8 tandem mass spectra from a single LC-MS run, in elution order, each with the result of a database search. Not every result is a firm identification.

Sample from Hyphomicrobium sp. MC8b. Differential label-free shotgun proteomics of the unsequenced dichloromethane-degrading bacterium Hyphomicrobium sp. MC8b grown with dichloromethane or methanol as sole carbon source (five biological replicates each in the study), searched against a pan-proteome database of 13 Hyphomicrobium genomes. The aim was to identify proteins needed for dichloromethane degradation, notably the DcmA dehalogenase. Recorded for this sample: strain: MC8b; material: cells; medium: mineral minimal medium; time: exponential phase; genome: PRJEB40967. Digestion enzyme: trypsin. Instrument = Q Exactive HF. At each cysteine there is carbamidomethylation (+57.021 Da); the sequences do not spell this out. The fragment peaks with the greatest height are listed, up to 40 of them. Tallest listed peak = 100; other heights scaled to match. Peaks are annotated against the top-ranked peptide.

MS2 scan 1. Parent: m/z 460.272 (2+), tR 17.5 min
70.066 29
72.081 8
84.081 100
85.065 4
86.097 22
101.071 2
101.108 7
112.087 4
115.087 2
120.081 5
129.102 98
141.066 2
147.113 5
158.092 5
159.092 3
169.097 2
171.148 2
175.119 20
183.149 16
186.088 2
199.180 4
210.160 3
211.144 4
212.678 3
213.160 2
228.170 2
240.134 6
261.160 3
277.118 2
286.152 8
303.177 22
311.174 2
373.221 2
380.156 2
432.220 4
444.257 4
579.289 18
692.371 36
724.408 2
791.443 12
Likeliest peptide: none found

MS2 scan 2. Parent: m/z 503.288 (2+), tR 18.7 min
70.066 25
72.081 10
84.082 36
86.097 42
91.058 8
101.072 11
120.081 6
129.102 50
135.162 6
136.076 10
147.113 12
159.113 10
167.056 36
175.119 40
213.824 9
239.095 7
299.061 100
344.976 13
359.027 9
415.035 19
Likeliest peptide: unassigned

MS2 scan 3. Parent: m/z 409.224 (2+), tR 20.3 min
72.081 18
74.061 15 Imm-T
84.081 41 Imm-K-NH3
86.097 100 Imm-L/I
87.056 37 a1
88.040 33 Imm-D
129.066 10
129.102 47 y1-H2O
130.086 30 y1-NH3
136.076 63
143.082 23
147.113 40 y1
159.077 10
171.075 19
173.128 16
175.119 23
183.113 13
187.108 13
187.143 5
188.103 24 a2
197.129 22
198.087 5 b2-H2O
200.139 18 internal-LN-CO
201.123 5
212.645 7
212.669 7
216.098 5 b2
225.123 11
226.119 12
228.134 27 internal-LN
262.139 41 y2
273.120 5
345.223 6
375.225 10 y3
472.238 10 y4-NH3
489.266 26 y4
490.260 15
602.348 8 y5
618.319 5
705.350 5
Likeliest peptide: NTLNIDK
ID confidence: good
Lower-ranked matches: -

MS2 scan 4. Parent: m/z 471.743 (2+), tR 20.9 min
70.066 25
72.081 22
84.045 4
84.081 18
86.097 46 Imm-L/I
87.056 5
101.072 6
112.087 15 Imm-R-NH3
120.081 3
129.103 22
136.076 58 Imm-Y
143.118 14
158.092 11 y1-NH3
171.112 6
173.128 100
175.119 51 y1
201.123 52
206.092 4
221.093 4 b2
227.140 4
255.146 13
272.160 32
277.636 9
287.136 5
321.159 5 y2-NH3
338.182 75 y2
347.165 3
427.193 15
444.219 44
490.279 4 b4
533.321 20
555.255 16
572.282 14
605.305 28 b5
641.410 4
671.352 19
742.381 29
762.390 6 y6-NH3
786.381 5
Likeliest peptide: YGIRDYR
ID confidence: fair
Lower-ranked matches: -

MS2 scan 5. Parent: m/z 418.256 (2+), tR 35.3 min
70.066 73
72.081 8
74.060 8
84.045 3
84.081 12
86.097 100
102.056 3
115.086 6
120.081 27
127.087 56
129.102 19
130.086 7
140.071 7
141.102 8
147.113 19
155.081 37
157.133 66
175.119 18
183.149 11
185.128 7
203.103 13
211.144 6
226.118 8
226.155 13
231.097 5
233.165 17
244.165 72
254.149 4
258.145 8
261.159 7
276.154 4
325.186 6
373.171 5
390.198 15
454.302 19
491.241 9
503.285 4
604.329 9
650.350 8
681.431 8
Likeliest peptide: none found

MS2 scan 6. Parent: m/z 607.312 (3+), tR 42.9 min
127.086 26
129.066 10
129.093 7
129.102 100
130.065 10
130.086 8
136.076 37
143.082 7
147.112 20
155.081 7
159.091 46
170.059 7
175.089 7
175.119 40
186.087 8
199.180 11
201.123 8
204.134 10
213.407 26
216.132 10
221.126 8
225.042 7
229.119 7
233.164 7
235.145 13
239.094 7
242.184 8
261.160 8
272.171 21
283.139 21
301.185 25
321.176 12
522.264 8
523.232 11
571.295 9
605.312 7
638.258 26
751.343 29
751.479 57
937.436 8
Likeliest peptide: unassigned

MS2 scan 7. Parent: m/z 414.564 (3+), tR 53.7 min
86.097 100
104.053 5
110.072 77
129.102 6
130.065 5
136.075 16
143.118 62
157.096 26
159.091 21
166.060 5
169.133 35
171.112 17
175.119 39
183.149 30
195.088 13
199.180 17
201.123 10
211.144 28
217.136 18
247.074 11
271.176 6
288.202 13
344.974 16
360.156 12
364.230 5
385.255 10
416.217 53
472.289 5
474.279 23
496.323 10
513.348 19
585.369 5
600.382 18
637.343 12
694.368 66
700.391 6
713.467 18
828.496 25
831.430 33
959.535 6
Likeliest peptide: no reliable match

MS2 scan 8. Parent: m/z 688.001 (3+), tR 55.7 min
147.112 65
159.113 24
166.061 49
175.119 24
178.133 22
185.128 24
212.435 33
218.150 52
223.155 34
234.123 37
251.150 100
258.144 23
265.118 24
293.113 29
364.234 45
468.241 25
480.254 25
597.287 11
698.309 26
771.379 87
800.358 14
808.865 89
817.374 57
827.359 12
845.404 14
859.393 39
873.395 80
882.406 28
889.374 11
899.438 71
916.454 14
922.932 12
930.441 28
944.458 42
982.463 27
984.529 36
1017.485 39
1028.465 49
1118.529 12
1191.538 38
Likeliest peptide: no reliable match